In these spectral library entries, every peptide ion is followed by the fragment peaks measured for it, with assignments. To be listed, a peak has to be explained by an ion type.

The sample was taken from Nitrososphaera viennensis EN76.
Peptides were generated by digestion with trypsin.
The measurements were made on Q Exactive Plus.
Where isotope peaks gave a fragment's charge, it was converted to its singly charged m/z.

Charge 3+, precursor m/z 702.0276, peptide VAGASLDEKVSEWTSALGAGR
(631.3528; 100) "y7",
(732.4008; 88) "y8",
(1134.5549; 87) "y11",
(360.1991; 81) "y4",
(159.0918; 75) "immonium W",
(1933.9583; 67) "y19",
(228.1341; 62) "b3",
(1233.6204; 60) "y12",
(473.2831; 54) "y5",
(171.1128; 54) "b2",
(173.1281; 40) "internal-SL-CO",
(918.4814; 39) "y9",
(544.3190; 33) "y6",
(271.1758; 24) "a4",
(316.1496; 21) "internal-SLD",
(201.1234; 17) "internal-SL",
(1047.5209; 17) "y10",
(299.1708; 16) "b4",
(903.4576; 13) "y17 2+",
(232.1403; 8) "y2",
(672.3602; 7) "y13-H2O 2+",
(1003.0112; 7) "y20 2+",
(1186.5941; 6) "b12",
(958.4802; 6) "y19-H2O 2+",
(803.3979; 6) "y15 2+",
(175.1183; 6) "y1",
(1361.7257; 6) "y13",
(970.5191; 6) "b10",
(1168.5820; 5) "b12-H2O",
(216.0977; 4) "internal-GAS",
(859.9346; 4) "y16 2+"
Estimated probability: 0.99